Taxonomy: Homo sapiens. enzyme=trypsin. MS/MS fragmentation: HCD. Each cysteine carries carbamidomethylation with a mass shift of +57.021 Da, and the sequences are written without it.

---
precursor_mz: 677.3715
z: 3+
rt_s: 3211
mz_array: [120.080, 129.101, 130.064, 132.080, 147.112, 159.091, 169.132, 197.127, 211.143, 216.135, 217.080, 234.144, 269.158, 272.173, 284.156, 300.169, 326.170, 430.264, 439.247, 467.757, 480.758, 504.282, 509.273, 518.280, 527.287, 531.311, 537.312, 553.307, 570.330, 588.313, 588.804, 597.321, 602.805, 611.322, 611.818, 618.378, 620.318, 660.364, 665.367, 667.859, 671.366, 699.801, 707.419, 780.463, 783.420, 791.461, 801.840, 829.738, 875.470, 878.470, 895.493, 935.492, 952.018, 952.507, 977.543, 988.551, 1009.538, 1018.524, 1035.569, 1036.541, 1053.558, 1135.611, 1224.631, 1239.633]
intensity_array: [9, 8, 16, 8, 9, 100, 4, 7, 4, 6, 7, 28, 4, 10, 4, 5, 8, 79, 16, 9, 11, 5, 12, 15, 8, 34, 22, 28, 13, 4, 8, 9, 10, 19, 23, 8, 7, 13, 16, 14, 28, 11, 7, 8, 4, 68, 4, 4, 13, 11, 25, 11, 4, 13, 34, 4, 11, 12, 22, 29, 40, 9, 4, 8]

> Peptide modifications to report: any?
Yes. The peptide carries the following: deamidation on N8.

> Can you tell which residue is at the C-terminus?
Lysine [K].

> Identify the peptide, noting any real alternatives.
QATRIPLN[+0.9840]GTWLFTPVSK
How sure: 0.99

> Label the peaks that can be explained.
120.080 immonium F | 129.101 y1-H2O | 147.112 y1 | 159.091 immonium W | 169.132 internal PV-CO | 197.127 internal PV | 211.143 internal IP | 216.135 y2-H2O | 234.144 y2 | 272.173 internal WL-CO | 284.156 internal PVS | 300.169 internal WL | 326.170 internal PLN[+0.9840] | 430.264 y4 | 439.247 b4-H2O | 467.757 b9-H2O++ | 480.758 y8-NH3++ | 518.280 b10-H2O++ | 527.287 b10++ | 531.311 y5 | 553.307 b5-NH3 | 570.330 b5 | 611.322 b11-H2O++ | 611.818 b11-NH3++ | 620.318 b11++ | 660.364 y6-H2O | 667.859 b12-H2O++ | 671.366 prec-H2O+++ | 780.463 b7 | 791.461 y7 | 878.470 b8-NH3 | 895.493 b8 | 935.492 b9-NH3 | 952.507 b9 | 977.543 y8 | 1035.569 b10-H2O | 1036.541 b10-NH3 | 1053.558 b10 | 1135.611 y10 | 1239.633 b11

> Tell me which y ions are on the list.
y1, y2, y4, y5, y7, y8 and y10.

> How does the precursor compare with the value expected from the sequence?
The deviation from the calculated m/z of 677.3738 is -3.4 ppm.